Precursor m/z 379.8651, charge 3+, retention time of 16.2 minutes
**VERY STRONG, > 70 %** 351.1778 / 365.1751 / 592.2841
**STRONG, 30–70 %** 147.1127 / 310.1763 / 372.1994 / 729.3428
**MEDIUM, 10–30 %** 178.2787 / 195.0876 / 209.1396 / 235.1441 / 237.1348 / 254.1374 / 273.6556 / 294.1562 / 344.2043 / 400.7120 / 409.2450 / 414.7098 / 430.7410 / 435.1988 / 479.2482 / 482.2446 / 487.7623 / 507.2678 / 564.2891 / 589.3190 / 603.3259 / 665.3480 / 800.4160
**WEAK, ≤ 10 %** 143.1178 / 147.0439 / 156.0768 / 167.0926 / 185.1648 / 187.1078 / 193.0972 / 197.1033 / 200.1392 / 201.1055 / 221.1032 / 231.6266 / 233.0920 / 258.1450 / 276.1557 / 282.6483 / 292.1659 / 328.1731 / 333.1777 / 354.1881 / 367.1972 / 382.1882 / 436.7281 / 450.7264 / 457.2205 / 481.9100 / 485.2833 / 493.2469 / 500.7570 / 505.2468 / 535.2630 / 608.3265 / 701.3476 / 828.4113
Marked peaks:
147.11,y1 +K
310.18,y2 +Y
409.25,y3 +V
273.66,y4++ +H
603.33,y5 +G
372.20,b4
535.26,b5 +Y
592.28,b6 +G
729.34,b7 +H
365.18,b7++
828.41,b8 +V
414.71,b8++
292.17,y2-H2O
197.10,b2-NH3
354.19,b4-H2O
344.20,a4
507.27,a5
564.29,a6
701.35,a7
800.42,a8
167.09,int GH-CO
195.09,int GH
209.14,int HV-CO
237.13,int HV
294.16,int GHV
457.22,int YGHV
First choice: GRGTYGHVYK (99%)
PTMs: none
Theoretical neutral mass: 1136.5727 Da
Precursor mass error: +0.7 ppm
Cleavages seen: 6 of 9
Precursor neutral mass: 1136.573 Da
Peptide ends: one end was not made by the enzyme
Order not shown by the fragments: G1-T4

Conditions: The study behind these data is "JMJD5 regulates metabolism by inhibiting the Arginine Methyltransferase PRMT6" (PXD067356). The study's record names Homo sapiens and Mus musculus. The study asks how the dioxygenase JMJD5 acts on its targets and identifies arginine hydroxylation of ISY1, which then inhibits PRMT6. These runs analyse ISY1 in the presence of wild-type or catalytically dead JMJD5, in triplicate, presumably to detect the JMJD5-dependent hydroxylation. Sample details: genotype: JMJD5 wild type. Proteolysis: trypsin. The fragmentation method was HCD, and the measurements were made on Orbitrap Fusion Lumos.